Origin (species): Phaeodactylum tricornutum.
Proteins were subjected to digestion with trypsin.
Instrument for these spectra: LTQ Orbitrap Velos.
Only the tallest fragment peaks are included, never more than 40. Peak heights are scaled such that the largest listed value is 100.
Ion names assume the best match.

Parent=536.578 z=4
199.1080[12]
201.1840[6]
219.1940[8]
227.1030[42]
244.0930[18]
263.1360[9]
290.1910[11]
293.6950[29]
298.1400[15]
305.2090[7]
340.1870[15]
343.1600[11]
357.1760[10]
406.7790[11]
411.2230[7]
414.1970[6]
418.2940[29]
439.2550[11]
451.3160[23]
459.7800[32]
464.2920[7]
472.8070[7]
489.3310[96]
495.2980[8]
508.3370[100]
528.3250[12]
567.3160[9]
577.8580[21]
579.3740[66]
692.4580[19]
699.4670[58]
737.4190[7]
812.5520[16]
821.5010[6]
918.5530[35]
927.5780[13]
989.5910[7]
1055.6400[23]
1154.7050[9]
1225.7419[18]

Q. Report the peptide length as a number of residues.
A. Length: 15 residues.

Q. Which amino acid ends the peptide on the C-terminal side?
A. Lysine, symbol K.

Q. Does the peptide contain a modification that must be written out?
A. Yes, namely an iTRAQ 8-plex tag on the N-terminus and an iTRAQ 8-plex tag on K15.

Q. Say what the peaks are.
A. 451.3160 -> y1, 508.3370 -> y2, 579.3740 -> y3, 290.1910 -> y3^2+, 692.4580 -> y4, 821.5010 -> y5, 918.5530 -> y6, 459.7800 -> y6^2+, 989.5910 -> y7, 495.2980 -> y7^2+, 418.2940 -> b1, 489.3310 -> b2, 699.4670 -> b4, 812.5520 -> b5, 927.5780 -> b6, 1055.6400 -> b7, 1154.7050 -> b8, 1225.7419 -> b9, 199.1080 -> internal PE-CO, 227.1030 -> internal PE, 244.0930 -> internal DQ, 298.1400 -> internal APE, 340.1870 -> internal PEI, 343.1600 -> internal DQV, 357.1760 -> internal LDQ, 411.2230 -> internal APEI, 414.1970 -> internal DQVA, 439.2550 -> internal PILD, 305.2090 -> tag ion

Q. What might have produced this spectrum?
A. [iTRAQ8plex]-LAPILDQVAPEIAGK[iTRAQ8plex]
Estimated confidence: very high, 99%